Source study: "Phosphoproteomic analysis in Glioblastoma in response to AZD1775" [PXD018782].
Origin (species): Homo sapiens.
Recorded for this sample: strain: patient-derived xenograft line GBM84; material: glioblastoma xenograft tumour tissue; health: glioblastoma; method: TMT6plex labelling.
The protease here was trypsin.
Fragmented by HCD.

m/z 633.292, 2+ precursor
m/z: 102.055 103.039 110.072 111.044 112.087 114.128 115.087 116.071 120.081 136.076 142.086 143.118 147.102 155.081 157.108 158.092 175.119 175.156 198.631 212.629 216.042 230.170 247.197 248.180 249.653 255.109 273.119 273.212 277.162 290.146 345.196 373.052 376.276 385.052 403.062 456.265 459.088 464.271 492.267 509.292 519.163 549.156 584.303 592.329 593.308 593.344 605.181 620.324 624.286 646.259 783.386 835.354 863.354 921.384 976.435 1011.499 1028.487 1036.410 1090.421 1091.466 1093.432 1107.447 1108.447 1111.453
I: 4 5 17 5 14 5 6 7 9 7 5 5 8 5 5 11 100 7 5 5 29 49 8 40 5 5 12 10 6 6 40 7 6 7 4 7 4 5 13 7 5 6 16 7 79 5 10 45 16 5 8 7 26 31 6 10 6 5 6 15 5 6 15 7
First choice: (+229.16)-DFQY(+79.97)IDR
Certainty: 99%
Modifications: a TMT 6/10/11-plex tag on the N-terminus and phosphorylation on Y4; Theoretical neutral mass: 1264.5692 Da; Intensity explained: 56%; Bond coverage: 6 of 6; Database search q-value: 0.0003
Assigned peaks: 112.087 is R-NH3 immonium | 120.081 is F immonium | 136.076 is Y immonium | 157.108 is y1-H2O | 158.092 is y1-NH3 | 175.119 is y1 | 216.042 is Y(ph) immonium | 230.170 is intact tag | 273.119 is y2-NH3 | 290.146 is y2 | 345.196 is b1 | 464.271 is a2 | 492.267 is b2 | 519.163 is int FQY(+79.97) | 584.303 is p-H3PO4(2+) | 592.329 is a3 | 620.324 is b3 | 624.286 is p-H2O(2+) | 646.259 is y4 | 835.354 is a4 | 863.354 is b4 | 921.384 is y6 | 976.435 is b5 | 1091.466 is b6